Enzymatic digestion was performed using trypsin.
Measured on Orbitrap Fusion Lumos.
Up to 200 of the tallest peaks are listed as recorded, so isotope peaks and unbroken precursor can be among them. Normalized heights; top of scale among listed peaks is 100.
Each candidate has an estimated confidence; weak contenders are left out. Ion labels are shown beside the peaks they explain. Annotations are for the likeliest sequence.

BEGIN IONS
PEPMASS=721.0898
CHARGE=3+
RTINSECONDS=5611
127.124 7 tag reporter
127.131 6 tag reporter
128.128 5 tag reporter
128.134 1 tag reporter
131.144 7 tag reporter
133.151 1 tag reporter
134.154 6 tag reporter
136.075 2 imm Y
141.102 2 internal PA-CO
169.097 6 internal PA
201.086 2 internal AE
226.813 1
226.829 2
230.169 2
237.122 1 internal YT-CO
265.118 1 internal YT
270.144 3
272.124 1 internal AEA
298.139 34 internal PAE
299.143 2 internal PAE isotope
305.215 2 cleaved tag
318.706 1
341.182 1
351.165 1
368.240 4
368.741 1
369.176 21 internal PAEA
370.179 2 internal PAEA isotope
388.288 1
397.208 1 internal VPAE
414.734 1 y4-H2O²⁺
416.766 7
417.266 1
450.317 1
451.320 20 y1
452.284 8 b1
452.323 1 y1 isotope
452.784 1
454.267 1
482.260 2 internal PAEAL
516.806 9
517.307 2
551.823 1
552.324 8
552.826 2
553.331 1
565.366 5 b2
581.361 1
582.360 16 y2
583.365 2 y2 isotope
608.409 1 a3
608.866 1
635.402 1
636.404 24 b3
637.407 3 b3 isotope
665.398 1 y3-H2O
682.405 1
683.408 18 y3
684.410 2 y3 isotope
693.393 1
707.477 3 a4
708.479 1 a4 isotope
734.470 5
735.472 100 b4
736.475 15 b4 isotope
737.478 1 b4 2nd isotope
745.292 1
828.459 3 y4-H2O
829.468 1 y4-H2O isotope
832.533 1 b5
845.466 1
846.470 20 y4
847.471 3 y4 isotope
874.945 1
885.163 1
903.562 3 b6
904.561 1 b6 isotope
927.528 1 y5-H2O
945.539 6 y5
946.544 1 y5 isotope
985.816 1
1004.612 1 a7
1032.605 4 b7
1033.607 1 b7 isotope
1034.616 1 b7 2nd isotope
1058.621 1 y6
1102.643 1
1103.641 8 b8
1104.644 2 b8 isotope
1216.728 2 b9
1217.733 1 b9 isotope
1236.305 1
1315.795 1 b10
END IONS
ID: (tmtpro)-FLAVPAEALVYTMK(tmtpro) (very strong)
Mass error: -1.8 ppm
Backbone bonds with an ion: 13 of 13
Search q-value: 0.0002